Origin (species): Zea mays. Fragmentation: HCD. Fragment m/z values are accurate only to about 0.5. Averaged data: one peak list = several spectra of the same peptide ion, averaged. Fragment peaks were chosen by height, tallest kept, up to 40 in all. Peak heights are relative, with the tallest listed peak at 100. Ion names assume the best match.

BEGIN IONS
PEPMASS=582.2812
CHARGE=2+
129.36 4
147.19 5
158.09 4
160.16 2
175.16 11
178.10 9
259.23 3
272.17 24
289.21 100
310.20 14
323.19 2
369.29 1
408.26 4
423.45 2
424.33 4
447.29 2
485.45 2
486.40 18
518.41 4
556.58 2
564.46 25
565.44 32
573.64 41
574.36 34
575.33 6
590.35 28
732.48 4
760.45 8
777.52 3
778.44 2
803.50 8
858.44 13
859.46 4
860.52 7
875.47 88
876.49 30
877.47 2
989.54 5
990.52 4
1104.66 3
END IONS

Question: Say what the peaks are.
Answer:
158.09 y1-NH3
175.16 y1
272.17 y2-NH3
289.21 y2
447.29 a4
486.40 b9-H2O^2+ or y4-NH3
573.64 precursor-H2O^2+
574.36 y5
575.33 y5 13C
590.35 b5
732.48 a7
760.45 b7
803.50 y7
858.44 b8-NH3
859.46 b8-NH3 13C
860.52 y8
875.47 b8
876.49 b8 13C

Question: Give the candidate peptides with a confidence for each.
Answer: RFGNDAVDNR
P(correct): 0.99
Other candidates: none